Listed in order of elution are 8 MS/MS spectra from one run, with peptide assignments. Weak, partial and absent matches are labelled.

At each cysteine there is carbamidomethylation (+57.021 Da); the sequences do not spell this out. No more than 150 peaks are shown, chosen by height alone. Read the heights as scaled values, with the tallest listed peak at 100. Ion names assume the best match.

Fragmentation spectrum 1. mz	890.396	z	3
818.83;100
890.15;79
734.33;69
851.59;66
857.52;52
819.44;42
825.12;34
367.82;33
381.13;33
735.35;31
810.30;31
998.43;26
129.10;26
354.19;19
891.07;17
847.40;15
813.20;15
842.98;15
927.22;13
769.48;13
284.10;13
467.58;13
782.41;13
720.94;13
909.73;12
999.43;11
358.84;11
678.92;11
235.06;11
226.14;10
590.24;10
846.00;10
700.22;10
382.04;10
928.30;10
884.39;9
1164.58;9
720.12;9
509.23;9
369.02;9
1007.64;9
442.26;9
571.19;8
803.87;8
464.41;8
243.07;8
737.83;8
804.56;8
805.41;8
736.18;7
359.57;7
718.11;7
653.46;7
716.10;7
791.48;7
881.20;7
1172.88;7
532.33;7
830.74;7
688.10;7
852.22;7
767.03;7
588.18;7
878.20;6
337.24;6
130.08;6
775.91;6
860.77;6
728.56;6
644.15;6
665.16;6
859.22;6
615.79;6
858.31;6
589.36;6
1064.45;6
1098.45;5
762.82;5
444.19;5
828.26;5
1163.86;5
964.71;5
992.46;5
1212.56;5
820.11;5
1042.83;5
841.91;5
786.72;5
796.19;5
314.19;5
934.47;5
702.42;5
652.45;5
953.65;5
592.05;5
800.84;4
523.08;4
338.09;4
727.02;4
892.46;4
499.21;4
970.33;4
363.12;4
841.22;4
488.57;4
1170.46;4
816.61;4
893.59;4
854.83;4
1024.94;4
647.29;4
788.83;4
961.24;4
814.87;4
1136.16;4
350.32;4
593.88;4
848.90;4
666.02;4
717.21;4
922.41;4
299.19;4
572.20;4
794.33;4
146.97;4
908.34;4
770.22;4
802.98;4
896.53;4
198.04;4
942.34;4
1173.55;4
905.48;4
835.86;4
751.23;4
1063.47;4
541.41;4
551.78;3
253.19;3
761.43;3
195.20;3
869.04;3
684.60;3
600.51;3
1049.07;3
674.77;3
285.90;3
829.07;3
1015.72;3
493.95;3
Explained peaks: -
Shortlist: no reliable match
Observed mass: 2668.166 Da

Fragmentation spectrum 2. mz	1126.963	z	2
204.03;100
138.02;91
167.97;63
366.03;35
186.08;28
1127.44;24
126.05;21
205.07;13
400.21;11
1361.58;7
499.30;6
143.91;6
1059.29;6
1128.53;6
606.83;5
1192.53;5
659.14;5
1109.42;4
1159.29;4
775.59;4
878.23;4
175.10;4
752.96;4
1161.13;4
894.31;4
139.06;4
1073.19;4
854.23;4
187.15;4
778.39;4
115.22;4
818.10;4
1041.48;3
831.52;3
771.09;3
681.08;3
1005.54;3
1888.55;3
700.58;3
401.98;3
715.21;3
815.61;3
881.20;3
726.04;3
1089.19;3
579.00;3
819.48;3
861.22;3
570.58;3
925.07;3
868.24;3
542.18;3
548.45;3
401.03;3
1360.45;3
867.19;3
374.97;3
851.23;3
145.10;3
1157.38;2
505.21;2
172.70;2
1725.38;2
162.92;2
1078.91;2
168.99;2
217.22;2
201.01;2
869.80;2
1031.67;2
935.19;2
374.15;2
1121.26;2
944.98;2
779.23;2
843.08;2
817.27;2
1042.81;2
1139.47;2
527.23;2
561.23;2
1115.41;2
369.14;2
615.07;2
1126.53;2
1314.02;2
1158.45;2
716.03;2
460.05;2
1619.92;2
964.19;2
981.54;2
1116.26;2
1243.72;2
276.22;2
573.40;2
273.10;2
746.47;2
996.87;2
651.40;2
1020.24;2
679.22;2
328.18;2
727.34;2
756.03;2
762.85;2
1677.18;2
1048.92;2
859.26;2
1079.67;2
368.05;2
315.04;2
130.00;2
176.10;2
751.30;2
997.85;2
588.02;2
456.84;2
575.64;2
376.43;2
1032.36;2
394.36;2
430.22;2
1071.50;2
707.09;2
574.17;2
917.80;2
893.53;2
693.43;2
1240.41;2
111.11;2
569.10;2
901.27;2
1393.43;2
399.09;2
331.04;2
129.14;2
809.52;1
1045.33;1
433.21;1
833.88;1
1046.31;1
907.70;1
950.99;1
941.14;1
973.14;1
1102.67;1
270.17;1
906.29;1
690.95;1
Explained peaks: -
Shortlist: none found
Observed mass: 2251.911 Da

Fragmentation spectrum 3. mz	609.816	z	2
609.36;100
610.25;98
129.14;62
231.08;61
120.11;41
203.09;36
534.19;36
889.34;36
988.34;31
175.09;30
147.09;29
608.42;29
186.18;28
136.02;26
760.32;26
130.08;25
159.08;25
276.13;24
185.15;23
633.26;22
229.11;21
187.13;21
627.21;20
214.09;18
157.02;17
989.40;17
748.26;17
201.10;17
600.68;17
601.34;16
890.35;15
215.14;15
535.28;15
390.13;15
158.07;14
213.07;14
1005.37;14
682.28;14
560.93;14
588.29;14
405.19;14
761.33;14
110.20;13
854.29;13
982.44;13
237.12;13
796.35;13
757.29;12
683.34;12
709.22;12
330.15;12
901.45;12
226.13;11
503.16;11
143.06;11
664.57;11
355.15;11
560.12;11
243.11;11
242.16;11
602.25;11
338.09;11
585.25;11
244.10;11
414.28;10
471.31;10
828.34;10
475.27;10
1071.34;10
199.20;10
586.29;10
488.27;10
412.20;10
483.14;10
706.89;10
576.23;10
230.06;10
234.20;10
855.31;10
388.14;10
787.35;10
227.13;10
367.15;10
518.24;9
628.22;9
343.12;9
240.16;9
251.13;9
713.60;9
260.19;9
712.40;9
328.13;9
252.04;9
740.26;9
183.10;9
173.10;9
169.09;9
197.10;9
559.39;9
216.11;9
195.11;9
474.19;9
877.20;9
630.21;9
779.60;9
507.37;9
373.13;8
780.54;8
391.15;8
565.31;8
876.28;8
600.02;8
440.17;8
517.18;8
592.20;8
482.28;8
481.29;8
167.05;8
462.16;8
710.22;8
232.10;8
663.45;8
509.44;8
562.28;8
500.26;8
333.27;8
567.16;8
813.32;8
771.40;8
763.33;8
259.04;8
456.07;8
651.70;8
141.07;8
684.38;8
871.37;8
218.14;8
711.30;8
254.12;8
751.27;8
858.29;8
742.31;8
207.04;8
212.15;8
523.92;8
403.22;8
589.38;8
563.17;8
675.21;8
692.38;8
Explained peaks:
  147.09 y1 +K
  260.19 y2 +I
  388.14 y3 +Q
  475.27 y4 +S
  588.29 y5 +L
  760.32 y7 +GD
  889.34 y8 +E
  988.34 y9 +V
  231.08 b2 +TE
  330.15 b3 +V
  129.14 y1-H2O
  213.07 b2-H2O
  813.32 b8-H2O
  203.09 a2
  600.68 precursor-H2O 2+
  761.33 y7 isotope
  890.35 y8 isotope
  989.40 y9 isotope
Shortlist: {"TEVEGDLSQIK": "high"}
Formula: C51H87N13O21 | Explained intensity: 20% | Backbone bonds with an ion: 8 of 10 | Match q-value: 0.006 | Observed mass: 1217.617 Da

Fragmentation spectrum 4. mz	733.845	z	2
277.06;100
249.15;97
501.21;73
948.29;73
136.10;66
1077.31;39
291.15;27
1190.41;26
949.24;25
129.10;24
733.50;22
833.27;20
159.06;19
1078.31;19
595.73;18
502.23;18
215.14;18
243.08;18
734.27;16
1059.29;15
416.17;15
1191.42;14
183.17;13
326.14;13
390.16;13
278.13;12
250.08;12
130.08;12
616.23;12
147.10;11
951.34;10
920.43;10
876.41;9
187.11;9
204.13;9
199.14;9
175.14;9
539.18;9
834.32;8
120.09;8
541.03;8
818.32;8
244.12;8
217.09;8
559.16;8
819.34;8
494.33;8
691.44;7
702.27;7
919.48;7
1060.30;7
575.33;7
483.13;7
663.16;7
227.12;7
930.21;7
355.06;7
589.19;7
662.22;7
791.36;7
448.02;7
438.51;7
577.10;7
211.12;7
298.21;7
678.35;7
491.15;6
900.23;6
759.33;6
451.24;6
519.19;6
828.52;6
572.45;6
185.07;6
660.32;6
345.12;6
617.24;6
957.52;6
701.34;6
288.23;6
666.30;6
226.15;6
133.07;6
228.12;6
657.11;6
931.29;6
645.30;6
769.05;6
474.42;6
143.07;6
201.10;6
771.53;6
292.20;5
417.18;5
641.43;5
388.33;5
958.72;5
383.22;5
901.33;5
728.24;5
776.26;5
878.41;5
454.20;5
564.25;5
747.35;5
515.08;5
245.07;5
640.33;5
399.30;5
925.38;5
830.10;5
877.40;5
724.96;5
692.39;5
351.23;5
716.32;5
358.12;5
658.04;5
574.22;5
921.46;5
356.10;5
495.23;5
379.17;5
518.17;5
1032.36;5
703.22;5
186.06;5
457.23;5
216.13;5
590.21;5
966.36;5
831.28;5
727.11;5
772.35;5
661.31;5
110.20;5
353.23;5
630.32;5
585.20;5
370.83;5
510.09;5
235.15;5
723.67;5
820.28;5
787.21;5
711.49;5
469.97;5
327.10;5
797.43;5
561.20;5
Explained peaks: -
Shortlist: not identified
Observed mass: 1465.675 Da

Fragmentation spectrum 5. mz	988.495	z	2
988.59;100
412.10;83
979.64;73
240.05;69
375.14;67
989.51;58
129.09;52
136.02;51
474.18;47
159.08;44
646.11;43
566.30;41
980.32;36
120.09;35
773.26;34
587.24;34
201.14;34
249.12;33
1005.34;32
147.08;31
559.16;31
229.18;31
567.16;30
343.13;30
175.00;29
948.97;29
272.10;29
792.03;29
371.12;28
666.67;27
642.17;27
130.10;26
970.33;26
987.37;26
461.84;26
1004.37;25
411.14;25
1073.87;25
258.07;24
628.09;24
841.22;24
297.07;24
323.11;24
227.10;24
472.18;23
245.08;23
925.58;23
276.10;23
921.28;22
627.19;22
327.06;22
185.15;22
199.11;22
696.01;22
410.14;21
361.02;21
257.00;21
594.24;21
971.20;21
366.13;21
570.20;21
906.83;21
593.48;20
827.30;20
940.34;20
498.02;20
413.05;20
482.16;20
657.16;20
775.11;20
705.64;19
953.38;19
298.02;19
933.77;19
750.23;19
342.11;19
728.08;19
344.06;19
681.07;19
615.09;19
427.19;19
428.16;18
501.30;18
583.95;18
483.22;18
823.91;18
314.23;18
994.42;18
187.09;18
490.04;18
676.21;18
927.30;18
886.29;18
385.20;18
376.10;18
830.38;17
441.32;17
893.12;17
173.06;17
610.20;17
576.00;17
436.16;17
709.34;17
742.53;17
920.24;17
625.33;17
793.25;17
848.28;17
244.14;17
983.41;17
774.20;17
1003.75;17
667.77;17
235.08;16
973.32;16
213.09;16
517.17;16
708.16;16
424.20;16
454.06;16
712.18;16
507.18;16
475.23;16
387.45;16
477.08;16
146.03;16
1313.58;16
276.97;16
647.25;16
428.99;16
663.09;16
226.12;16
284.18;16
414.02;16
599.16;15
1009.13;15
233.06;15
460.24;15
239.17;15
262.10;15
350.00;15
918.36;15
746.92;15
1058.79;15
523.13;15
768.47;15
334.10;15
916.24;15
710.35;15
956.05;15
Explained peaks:
  147.08 y1 +K
  276.10 y2 +E
  375.14 y3 +V
  474.18 y4 +V
  587.24 y5 +L
  773.26 y6 +W
  886.29 y7 +I
  1313.58 y11
  257.00 b2 +QQ
  314.23 b3 +G
  576.00 b5 +DF
  663.09 b6 +S
  129.09 y1-H2O
  239.17 b2-H2O
  240.05 b2-NH3
  297.07 b3-NH3
  411.14 b4-H2O
  412.10 b4-NH3
  559.16 b5-NH3
  646.11 b6-NH3
  229.18 a2
  979.64 precursor-H2O 2+
  120.09 imm. F
  159.08 imm. W
  376.10 y3 isotope
  413.05 b4-NH3 isotope
  475.23 y4 isotope
  647.25 b6-NH3 isotope
  774.20 y6 isotope
Shortlist: {"QQGDFSPNDTIWLVVEK": "high"}
Formula: C89H134N22O29 | Explained intensity: 27% | Backbone bonds with an ion: 11 of 16 | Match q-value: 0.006 | Observed mass: 1974.975 Da

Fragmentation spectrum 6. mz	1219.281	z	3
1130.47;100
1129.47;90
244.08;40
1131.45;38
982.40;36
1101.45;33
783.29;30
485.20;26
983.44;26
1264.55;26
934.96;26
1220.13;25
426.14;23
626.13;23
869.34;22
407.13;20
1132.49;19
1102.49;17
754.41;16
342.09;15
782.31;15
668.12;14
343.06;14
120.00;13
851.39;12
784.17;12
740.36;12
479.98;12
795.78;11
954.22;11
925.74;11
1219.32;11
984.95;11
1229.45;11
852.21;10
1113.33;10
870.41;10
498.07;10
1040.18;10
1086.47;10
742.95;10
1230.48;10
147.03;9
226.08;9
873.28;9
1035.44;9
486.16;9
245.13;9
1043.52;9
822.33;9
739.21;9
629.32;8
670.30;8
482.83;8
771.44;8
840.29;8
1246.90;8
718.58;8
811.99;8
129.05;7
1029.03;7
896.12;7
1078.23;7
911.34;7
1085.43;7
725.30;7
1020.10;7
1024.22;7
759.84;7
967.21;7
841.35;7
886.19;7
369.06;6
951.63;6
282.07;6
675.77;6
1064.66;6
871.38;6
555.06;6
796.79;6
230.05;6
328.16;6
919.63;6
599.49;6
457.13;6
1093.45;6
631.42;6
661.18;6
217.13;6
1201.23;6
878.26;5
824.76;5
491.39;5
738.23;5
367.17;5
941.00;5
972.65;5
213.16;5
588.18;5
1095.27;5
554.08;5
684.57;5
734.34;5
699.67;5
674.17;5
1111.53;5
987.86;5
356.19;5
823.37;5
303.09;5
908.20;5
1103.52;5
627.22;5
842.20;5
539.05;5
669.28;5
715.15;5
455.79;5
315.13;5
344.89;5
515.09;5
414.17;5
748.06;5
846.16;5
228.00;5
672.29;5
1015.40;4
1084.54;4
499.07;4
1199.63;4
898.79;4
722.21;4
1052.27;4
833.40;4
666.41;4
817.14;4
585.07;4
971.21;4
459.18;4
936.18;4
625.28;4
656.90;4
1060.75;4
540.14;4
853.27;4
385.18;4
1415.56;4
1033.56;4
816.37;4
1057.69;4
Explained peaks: -
Shortlist: unidentified
Observed mass: 3654.821 Da

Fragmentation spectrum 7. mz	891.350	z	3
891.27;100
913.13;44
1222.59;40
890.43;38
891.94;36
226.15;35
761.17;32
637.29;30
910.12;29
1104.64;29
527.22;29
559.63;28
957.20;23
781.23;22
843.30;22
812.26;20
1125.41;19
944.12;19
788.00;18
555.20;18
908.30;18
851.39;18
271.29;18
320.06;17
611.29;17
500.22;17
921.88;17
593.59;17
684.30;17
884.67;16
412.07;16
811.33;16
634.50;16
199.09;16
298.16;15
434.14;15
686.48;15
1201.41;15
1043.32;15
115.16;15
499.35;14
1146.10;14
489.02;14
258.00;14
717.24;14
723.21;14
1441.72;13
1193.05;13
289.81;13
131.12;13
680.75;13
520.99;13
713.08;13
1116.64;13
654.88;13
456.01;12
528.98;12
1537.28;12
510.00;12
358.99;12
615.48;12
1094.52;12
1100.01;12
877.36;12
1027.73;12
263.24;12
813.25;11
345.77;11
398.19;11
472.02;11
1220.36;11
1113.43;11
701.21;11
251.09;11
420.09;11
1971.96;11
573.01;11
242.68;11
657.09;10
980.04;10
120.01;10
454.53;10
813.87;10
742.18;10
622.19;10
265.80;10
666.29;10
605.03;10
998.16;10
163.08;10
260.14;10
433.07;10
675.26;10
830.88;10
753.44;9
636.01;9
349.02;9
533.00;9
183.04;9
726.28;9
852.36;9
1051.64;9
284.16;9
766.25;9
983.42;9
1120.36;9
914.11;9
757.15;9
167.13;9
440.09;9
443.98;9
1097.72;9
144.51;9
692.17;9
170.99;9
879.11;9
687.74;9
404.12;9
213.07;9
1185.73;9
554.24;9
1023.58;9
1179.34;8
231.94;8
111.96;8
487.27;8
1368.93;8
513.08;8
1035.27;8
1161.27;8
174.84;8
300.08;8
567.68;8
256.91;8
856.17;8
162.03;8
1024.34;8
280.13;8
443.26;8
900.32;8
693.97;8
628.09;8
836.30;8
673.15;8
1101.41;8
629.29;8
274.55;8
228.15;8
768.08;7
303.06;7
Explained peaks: -
Shortlist: no confident match
Observed mass: 2671.028 Da

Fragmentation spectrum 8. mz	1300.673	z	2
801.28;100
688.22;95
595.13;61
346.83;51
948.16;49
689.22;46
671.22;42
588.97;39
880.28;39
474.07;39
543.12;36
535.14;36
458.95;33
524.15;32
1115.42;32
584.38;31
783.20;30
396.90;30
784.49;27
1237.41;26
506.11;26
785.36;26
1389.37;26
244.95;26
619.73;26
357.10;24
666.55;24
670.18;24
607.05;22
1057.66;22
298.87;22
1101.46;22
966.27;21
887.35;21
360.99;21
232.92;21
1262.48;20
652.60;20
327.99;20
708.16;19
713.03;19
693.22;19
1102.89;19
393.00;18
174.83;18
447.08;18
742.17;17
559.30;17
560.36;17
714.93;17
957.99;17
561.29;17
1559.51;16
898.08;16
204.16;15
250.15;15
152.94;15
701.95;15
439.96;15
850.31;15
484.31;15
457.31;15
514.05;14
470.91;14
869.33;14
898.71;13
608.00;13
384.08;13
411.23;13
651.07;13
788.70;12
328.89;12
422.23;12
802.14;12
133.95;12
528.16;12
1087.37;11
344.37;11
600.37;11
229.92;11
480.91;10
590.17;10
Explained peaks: -
Shortlist: not identified
Observed mass: 2599.331 Da

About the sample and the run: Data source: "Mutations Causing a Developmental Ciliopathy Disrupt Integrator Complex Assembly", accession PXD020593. Species in the dataset: Drosophila melanogaster and Homo sapiens. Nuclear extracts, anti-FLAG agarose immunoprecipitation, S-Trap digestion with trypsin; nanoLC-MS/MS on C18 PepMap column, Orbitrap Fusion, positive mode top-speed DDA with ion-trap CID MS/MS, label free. Conditions of this sample: strain: S2. Cleavage enzyme: trypsin. Instrument of acquisition: Orbitrap Fusion. The fragment scans are low resolution (about ±0.5 m/z).